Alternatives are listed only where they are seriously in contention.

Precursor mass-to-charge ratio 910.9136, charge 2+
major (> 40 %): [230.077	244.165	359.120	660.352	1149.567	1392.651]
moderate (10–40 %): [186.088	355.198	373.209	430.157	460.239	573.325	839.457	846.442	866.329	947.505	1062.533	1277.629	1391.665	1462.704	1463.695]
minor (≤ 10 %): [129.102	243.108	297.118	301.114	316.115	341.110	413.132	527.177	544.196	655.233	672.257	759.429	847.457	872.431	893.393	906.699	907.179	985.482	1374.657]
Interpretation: NDEANQSDTSVSLSEPK (prob. 0.99)
Chemical formula: C72H117N21O34
Precursor mass error: +3.0 ppm
Explained intensity: 80%
Bond coverage: 13 of 16
Source protein: Centrosomal protein 43 (CEP43, O95684)
Protein positions: 196-212
Fragment assignments:
* 1149.567 = y11
* 244.165 = y2
* 660.352 = y6
* 359.120 = b3
* 230.077 = b2
* 460.239 = y4
* 1391.665 = y13
* 947.505 = y9
* 430.157 = b4
* 1062.533 = y10
* 1277.629 = y12
* 573.325 = y5
* 1463.695 = y14 isotope
* 1462.704 = y14
* 186.088 = internal AN
* 373.209 = y3
* 355.198 = y3-H2O
* 759.429 = y7
* 544.196 = b5
* 243.108 = internal NQ
* 655.233 = b6-NH3
* 413.132 = b4-NH3
* 672.257 = b6
* 341.110 = b3-H2O
* 129.102 = y1-H2O
* 527.177 = b5-NH3
* 316.115 = internal DEA

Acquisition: The sample originates from Homo sapiens. Spectra were acquired by HCD fragmentation.